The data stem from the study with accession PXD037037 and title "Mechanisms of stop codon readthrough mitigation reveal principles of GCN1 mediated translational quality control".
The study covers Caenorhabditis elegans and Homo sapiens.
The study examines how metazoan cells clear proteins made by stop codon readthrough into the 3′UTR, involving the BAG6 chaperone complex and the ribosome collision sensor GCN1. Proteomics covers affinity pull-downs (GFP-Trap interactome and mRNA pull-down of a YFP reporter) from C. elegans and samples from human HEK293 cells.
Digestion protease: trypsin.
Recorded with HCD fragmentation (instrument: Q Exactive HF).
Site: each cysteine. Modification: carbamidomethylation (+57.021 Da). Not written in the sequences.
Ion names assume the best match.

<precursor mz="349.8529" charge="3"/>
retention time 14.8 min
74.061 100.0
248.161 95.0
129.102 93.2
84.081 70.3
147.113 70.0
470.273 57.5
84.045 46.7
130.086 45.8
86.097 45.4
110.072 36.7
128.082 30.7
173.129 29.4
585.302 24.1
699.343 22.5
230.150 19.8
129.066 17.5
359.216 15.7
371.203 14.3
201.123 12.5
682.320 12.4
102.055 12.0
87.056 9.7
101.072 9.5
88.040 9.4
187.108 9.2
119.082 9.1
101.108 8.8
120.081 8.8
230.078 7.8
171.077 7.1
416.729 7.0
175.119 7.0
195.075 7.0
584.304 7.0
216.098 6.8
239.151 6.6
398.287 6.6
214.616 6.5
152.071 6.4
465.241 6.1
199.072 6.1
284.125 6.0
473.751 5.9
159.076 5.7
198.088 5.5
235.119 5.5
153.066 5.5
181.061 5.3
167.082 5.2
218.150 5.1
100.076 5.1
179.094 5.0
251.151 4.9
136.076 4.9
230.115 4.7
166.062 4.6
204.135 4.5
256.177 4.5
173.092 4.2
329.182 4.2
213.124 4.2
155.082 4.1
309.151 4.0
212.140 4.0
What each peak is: y1 +K 147.113, y1^2 74.061, y2 +T 248.161, y6^2 359.216, y7^2 +D 416.729, y8^2 +N 473.751, b2 +TN 216.098, y1-H2O 129.102, y1-NH3 130.086, y2-H2O 230.150, y3-H2O^2 173.092, y8-NH3^2 465.241, b2-H2O 198.088, b2-NH3 199.072, internal-DVR 371.203, internal-DVRV 470.273, imm. K-NH3 84.081, imm. N 87.056, imm. D 88.040, imm. K 101.108
Matches:
1. TNDVRVDTK (firm)
Mods: none | Calculated monoisotopic mass: 1046.5356 Da | Precursor mass error: +1.2 ppm | Share of listed intensity explained: 57% | Backbone bonds with an ion: 5 of 8 | Neutral mass: 1046.537 Da | Order not fixed by the main ion series: V4-D7